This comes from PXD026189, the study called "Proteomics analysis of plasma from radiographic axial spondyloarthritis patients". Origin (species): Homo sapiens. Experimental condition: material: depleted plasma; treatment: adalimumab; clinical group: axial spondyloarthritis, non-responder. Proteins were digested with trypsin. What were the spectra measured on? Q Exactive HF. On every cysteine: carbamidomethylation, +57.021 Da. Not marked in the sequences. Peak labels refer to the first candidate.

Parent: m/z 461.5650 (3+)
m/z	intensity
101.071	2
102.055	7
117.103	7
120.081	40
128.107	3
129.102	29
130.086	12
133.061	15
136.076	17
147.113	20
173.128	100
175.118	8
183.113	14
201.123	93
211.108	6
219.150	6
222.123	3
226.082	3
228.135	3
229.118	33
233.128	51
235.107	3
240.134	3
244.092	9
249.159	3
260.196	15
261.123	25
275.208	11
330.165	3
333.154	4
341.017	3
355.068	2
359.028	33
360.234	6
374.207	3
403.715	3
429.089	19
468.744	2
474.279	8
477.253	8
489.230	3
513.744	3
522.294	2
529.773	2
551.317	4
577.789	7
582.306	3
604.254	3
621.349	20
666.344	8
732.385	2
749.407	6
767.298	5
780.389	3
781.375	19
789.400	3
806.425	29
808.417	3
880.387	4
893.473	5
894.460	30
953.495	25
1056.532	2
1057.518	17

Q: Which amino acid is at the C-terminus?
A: K (lysine).

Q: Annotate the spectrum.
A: 147.113 [y1], 275.208 [y2], 551.317 [y4], 666.344 [y5], 781.375 [y6], 894.460 [y7], 1057.518 [y8], 577.789 [y9++], 229.118 [b2], 489.230 [b4], 129.102 [y1-H2O], 130.086 [y1-NH3], 211.108 [b2-H2O], 201.123 [a2], 374.207 [internal-PYL], 120.081 [Imm-F], 136.076 [Imm-Y]

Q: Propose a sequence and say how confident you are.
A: VQ[Deamidated]PYLDDFQ[Deamidated]KK
Conf.: 95%

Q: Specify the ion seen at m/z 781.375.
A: The peak at m/z 781.375 comes from y6, that is, the last 6 residues (DDFQKK), charge 1+.